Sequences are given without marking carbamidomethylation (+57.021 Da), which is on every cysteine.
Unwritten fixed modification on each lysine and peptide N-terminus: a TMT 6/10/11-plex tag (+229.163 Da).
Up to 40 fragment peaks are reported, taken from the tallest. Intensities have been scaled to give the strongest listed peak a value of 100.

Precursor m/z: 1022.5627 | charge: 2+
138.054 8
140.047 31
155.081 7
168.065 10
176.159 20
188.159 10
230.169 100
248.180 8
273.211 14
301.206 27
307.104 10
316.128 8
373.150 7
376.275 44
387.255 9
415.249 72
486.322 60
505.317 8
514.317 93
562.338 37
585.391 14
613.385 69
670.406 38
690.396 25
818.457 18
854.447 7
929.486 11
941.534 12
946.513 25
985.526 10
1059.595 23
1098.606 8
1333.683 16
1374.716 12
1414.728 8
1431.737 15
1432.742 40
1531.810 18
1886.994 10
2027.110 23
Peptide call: ANVVGPW[+31.9898]IQQQGEK (prob. 0.90)
Molecular formula: C85[13C]8H148N22[15N]2O27
Calculated monoisotopic mass: 2043.1155 Da
Precursor error: -2.3 ppm
Matched intensity: 77%
Annotation: 376.275 (y1); 505.317 (y2); 562.338 (y3); 690.396 (y4); 818.457 (y5); 946.513 (y6); 1059.595 (y7); 1374.716 (y9); 1431.737 (y10); 301.206 (b1); 415.249 (b2); 514.317 (b3); 613.385 (b4); 670.406 (b5); 985.526 (b7); 1098.606 (b8); 929.486 (y6-NH3); 273.211 (a1); 387.255 (a2); 486.322 (a3); 585.391 (a4); 155.081 (int(GP)); 316.128 (int(PW[+31.9898])); 373.150 (int(GPW[+31.9898])); 230.169 (cleaved tag)

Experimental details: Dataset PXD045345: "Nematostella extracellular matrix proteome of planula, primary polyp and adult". The sample material stems from Nematostella vectensis. The sample: material: decellularized mesoglea (extracellular matrix). Protease used: trypsin. Spectra from Q Exactive.